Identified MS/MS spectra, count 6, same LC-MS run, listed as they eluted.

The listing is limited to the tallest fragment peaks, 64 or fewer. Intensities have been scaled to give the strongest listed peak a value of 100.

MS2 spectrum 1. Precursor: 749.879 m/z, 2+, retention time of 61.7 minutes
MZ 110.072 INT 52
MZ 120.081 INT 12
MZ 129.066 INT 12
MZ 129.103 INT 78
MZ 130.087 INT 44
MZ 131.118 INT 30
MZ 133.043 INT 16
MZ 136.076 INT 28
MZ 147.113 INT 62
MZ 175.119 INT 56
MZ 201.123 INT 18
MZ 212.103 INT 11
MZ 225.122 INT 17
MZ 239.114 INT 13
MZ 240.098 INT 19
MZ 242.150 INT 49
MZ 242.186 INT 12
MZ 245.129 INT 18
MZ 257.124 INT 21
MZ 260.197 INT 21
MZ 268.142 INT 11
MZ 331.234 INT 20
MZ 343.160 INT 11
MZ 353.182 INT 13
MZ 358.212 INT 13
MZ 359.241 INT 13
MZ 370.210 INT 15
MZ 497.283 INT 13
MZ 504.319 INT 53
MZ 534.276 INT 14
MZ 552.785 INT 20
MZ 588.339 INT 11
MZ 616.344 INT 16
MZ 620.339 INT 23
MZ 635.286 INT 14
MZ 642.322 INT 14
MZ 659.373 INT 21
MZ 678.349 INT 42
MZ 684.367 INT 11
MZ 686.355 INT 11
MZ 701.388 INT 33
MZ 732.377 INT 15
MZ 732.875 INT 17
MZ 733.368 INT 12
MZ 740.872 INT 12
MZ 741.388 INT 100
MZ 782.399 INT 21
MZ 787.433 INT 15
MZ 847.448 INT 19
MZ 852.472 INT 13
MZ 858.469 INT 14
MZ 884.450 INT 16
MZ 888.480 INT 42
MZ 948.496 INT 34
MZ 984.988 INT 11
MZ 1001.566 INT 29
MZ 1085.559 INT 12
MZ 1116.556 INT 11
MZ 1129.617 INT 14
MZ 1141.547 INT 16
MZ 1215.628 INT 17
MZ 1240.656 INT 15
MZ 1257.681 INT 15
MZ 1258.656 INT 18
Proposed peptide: DLNAHTVLAASC[Carbamidomethyl]AR (90%)
Theoretical neutral mass: 1497.7358 Da
Precursor neutral mass: 1497.743 Da
Stretches of unproven order: D1-N3, V7-L8, A9-A13
Peaks accounted for: 110.07 [imm. H], 133.04 [imm. C(cam)], 175.12 [y1], 201.12 [a2], 343.16 [b3], 534.28 [y10-H2O²⁺], 635.29 [y6], 733.37 [b7-H2O], 740.87 [prec-H2O²⁺], 847.45 [y8], 948.50 [y9], 1085.56 [y10]
Likely co-fragmented peptide: LQQQLTQAQEALK/2 at m/z 749.92, with 147.11 [y1], 242.15 [b2], 260.20 [y2], 331.23 [y3], 370.21 [b3], 588.34 [y5], 659.37 [y6], 787.43 [y7], 888.48 [y8], 1001.57 [y9], 1129.62 [y10], 1257.68 [y11]

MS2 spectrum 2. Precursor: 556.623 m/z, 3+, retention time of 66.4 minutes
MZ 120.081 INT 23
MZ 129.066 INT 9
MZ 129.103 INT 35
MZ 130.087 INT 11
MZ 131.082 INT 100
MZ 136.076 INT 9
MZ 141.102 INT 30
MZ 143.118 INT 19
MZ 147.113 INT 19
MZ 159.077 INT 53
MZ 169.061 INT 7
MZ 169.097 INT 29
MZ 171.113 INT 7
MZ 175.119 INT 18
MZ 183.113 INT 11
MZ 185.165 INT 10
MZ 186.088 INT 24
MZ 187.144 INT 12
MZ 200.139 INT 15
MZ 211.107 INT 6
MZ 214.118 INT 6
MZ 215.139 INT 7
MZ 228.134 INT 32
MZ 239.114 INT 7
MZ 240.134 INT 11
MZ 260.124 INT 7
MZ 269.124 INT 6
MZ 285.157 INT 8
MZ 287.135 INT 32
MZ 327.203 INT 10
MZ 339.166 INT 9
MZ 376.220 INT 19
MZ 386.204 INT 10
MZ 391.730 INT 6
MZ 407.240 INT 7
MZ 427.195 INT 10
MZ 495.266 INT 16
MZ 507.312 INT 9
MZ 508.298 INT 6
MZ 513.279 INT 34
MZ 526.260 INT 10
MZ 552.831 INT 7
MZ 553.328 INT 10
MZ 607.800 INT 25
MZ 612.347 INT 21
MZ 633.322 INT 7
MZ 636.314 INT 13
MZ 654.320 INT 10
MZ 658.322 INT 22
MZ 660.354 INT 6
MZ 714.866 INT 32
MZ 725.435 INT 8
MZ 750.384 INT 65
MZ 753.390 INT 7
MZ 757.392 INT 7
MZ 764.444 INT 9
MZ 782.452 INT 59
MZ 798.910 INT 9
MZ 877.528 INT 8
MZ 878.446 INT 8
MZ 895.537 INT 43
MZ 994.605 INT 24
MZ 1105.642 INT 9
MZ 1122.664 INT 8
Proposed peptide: APALTPIRDEEWNR (90%)
Theoretical neutral mass: 1666.8427 Da
Precursor neutral mass: 1666.847 Da
Stretches of unproven order: P6-N13
Peaks accounted for: 141.10 [a2], 169.10 [b2], 175.12 [y1], 240.13 [b3], 607.80 [y9²⁺], 658.32 [y10²⁺], 714.87 [y11²⁺], 750.38 [y12²⁺], 798.91 [y13²⁺]

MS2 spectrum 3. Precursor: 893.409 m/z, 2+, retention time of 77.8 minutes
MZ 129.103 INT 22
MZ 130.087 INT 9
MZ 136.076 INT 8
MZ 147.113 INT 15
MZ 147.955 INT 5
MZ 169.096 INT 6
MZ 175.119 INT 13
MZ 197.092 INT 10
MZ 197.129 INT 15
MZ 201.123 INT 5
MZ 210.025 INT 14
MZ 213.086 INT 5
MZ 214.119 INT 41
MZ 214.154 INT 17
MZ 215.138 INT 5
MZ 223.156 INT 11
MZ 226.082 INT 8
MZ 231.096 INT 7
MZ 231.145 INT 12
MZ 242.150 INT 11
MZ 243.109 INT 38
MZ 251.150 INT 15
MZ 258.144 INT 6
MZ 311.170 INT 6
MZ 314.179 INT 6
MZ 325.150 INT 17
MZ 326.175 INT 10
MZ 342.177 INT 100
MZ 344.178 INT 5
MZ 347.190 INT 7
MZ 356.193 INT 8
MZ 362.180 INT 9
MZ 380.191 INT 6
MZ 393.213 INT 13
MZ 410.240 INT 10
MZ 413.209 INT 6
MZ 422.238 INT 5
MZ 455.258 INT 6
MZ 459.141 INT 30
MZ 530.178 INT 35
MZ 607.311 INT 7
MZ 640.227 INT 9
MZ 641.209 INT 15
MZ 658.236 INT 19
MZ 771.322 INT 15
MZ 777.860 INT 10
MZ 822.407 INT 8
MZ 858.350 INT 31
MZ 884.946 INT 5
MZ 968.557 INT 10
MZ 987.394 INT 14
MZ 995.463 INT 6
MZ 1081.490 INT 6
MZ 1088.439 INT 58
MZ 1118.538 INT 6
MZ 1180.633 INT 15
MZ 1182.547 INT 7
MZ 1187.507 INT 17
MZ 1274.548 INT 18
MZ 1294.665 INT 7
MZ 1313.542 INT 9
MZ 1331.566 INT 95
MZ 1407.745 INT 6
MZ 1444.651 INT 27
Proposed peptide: LTEMETMQSQLM[Oxidation]AEK (90%)
Theoretical neutral mass: 1784.7995 Da
Precursor neutral mass: 1784.803 Da
Stretches of unproven order: L1-T2, M4-E5, M7-Q8, S9-Q10, L11-M12, A13-E14
Peaks accounted for: 129.10 [y1-H2O], 130.09 [y1-NH3], 147.11 [y1], 197.13 [b2-H2O], 215.14 [b2], 258.14 [y2-H2O], 326.18 [b3-H2O], 344.18 [b3], 347.19 [y3], 607.31 [y5], 822.41 [y7], 1081.49 [y9], 1182.55 [y10]

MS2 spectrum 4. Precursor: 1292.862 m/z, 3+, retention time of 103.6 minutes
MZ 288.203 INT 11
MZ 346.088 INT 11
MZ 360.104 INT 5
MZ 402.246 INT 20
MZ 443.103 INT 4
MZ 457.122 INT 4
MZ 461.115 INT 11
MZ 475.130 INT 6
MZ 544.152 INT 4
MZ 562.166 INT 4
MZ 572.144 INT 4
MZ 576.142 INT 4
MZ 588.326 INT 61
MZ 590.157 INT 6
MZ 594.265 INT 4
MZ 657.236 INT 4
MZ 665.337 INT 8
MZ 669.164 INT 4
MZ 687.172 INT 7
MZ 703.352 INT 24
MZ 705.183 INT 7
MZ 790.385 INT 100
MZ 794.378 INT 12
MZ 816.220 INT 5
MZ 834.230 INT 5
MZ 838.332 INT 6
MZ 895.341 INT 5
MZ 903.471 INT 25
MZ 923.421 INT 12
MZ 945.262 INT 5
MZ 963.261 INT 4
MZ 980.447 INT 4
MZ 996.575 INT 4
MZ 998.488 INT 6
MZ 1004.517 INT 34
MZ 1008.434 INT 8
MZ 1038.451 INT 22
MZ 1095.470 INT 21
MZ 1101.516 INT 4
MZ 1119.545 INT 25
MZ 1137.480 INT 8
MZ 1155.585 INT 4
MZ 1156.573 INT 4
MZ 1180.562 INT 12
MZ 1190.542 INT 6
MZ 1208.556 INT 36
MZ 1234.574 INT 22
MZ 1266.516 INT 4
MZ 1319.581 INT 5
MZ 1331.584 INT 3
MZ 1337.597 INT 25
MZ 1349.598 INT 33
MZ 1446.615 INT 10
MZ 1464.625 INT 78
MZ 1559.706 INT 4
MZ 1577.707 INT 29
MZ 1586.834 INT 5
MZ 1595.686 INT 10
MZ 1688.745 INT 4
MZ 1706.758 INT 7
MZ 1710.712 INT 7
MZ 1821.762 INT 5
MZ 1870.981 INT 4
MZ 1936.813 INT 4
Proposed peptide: TVAQQHEEDGIEEEDDDDDEIDDDDTISDWNLR (99%)
Theoretical neutral mass: 3875.5525 Da
Precursor neutral mass: 3875.564 Da
Stretches of unproven order: T1-H6, L32-R33
Peaks accounted for: 288.20 [y2], 346.09 [internal DDD], 360.10 [internal EDD], 402.25 [y3], 461.12 [internal DDDD], 475.13 [internal EDDD], 588.33 [y4], 665.34 [b6], 703.35 [y5], 790.39 [y6], 794.38 [b7], 903.47 [y7], 923.42 [b8], 1004.52 [y8], 1038.45 [b9], 1095.47 [b10], 1119.55 [y9], 1180.56 [a11], 1190.54 [b11-H2O], 1208.56 [b11], 1234.57 [y10], 1319.58 [b12-H2O], 1331.58 [y11-H2O], 1337.60 [b12], 1349.60 [y11], 1446.62 [y12-H2O], 1464.63 [y12], 1559.71 [y13-H2O], 1577.71 [y13], 1595.69 [b14], 1688.75 [y14-H2O], 1706.76 [y14], 1710.71 [b15], 1936.81 [y16]

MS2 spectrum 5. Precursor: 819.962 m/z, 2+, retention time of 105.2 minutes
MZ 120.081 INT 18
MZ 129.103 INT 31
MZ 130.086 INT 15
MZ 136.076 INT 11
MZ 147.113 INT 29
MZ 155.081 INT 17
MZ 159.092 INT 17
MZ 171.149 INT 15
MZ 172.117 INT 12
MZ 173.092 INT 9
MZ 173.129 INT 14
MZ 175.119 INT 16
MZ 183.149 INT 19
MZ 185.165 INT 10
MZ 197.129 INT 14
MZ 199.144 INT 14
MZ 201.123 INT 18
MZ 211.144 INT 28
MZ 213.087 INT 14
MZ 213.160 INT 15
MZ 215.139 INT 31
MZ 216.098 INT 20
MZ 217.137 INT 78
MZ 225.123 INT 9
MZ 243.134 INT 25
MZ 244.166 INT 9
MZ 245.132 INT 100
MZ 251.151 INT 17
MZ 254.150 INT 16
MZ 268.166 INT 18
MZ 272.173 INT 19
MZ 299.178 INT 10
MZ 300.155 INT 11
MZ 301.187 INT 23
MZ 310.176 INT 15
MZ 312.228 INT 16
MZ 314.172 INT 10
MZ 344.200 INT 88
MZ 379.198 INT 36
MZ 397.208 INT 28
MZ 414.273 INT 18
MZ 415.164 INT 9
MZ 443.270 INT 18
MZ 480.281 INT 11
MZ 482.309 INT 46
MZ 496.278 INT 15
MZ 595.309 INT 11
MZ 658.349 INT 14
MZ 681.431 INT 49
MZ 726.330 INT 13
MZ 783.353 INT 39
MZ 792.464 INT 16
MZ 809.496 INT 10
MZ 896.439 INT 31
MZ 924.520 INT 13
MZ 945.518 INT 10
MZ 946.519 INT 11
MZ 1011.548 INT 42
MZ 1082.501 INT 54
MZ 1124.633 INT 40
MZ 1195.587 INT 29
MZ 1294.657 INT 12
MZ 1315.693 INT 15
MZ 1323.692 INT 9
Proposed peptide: ELATVLSDQPGLLGPK with an M+1 precursor (90%)
Theoretical neutral mass: 1636.9036 Da
Precursor neutral mass: 1637.909 Da (M+1 peak)
Stretches of unproven order: E1-L2, T4-V5, P10-L12
Peaks accounted for: 129.10 [y1-H2O], 130.09 [y1-NH3], 147.11 [y1], 215.14 [a2], 225.12 [b2-H2O], 243.13 [b2], 244.17 [y2], 268.17 [internal PGL], 301.19 [y3], 314.17 [b3], 397.21 [b4-H2O], 414.27 [y4], 496.28 [b5-H2O], 681.43 [y7], 792.46 [y8-NH3], 809.50 [y8], 924.52 [y9], 1011.55 [y10], 1124.63 [y11]
Likely co-fragmented peptide: MIVVLGEIGGTEEYK/2 at m/z 819.43, with 245.13 [b2], 310.18 [y2], 344.20 [b3], 443.27 [b4], 726.33 [y6], 783.35 [y7], 896.44 [y8], 1082.50 [y10], 1195.59 [y11], 1294.66 [y12]

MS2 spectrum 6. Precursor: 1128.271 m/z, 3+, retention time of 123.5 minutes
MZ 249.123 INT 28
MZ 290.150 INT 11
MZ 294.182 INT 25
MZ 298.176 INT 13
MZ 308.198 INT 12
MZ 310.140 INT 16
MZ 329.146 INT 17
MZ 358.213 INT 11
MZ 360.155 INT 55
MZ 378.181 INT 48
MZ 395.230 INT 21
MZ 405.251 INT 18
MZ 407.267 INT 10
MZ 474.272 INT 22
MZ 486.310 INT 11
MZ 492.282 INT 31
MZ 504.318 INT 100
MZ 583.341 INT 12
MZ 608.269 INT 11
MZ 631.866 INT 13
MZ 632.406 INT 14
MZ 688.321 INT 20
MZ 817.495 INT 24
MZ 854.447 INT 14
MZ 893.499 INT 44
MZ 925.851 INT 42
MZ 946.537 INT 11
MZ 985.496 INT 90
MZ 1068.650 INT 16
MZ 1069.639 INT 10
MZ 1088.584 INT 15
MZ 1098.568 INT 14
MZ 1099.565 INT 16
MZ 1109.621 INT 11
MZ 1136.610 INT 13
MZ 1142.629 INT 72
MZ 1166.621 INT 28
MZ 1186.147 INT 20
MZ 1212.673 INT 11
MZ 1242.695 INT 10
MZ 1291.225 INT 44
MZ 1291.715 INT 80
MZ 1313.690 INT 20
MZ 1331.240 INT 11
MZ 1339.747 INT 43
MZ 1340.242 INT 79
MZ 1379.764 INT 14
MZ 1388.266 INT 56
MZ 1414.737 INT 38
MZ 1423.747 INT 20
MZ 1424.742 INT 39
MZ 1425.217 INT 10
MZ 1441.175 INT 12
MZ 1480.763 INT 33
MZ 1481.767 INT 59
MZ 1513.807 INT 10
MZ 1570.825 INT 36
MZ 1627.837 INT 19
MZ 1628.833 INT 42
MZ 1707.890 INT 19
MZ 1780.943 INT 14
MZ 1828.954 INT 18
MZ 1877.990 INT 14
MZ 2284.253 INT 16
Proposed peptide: FTFPDPPPLSPPVLGLHGVTFGYEGQKPLFK (99%)
Theoretical neutral mass: 3381.7802 Da
Precursor neutral mass: 3381.791 Da
Stretches of unproven order: F1-T2, F3-D5, P11-L14, G15-L16, G22-Y23, G25-K27, F30-K31
Peaks accounted for: 249.12 [b2], 294.18 [y2], 298.18 [internal PLS], 308.20 [y5-NH3²⁺], 310.14 [internal PDP], 358.21 [internal PLF], 360.16 [internal FPD], 378.18 [b3-H2O], 395.23 [internal PPLS], 405.25 [internal PPPL], 407.27 [y3], 486.31 [y4-H2O], 492.28 [internal PPPLS], 504.32 [y4], 608.27 [b5], 817.50 [y7], 854.45 [y15²⁺], 946.54 [y8], 1142.63 [y21²⁺], 1166.62 [y10], 1186.15 [y22²⁺], 1242.70 [y23²⁺], 1291.23 [y24²⁺], 1313.69 [y11], 1339.75 [y25²⁺], 1340.24 [y25²⁺ M+1], 1379.76 [y26-NH3²⁺], 1388.27 [y26²⁺], 1414.74 [y12], 1513.81 [y13], 1570.83 [y14], 1707.89 [y15], 1877.99 [y17], 2284.25 [y21]

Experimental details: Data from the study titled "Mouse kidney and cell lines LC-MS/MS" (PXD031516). The sample under study is from Mus musculus. Tissue lysed, protein reduced/alkylated, digested (Trypsin/Lys-C on S-traps or LysN in urea), MCX/C18 cleanup; nanoLC C18 on Q Exactive Plus (top10 DDA) or EvoSep One with Orbitrap Fusion (DIA, 16 m/z windows). Sample details: genotype: wild type. For digestion, trypsin was used. The experiment used HCD for fragmentation.